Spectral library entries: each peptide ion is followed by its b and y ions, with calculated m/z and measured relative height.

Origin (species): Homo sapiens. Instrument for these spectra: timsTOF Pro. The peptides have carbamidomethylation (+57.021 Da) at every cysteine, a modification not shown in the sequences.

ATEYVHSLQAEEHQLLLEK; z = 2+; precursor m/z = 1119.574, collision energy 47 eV
```
	302.13; 75 b3+
	389.24; 73 y3+
	465.20; 66 b4+
	502.32; 100 y4+
	564.27; 70 b5+
	615.41; 47 y5+
	701.33; 66 b6+
	743.47; 55 y6+
	788.36; 68 b7+
	880.53; 66 y7+
	901.44; 48 b8+
	1009.57; 14 y8+
	1029.50; 64 b9+
	1100.54; 10 b10+
	1138.61; 27 y9+
	1209.65; 28 y10+
	1229.58; 24 b11+
	1358.62; 56 b12+
	1537.82; 39 y13+
	1674.88; 11 y14+
```

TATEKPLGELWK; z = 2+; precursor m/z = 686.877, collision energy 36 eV
```
	274.14; 39 b3+
	333.19; 62 y2+
	403.18; 23 b4+
	446.28; 26 y3+
	575.32; 15 y4+
	628.33; 41 b6+
	632.34; 48 y5+
	741.41; 6 b7+
	745.42; 26 y6+
	798.44; 39 b8+
	842.48; 100 y7+
	927.48; 44 b9+
	970.57; 43 y8+
	1040.56; 7 b10+
	1099.61; 8 y9+
	1200.66; 8 y10+
	1226.64; 34 b11+
```

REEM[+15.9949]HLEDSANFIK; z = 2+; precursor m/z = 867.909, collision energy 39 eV
```
	407.27; 63 y3+
	521.31; 61 y4+
	592.35; 100 y5+
	679.38; 66 y6+
	699.29; 11 b5+
	941.41; 49 b7+
	1036.53; 85 y9+
	1056.44; 33 b8+
	1143.47; 54 b9+
	1328.55; 64 b11+
```

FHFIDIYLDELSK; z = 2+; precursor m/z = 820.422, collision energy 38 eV
```
	234.14; 16 y2+
	285.13; 100 b2+
	347.23; 9 y3+
	432.20; 83 b3+
	476.27; 15 y4+
	545.29; 26 b4+
	591.30; 20 y5+
	660.31; 29 b5+
	704.38; 25 y6+
	773.40; 18 b6+
	867.45; 13 y7+
	936.46; 15 b7+
	980.53; 16 y8+
	1049.55; 17 b8+
	1095.56; 18 y9+
	1164.57; 8 b9+
	1208.64; 19 y10+
	1293.61; 15 b10+
	1355.71; 13 y11+
```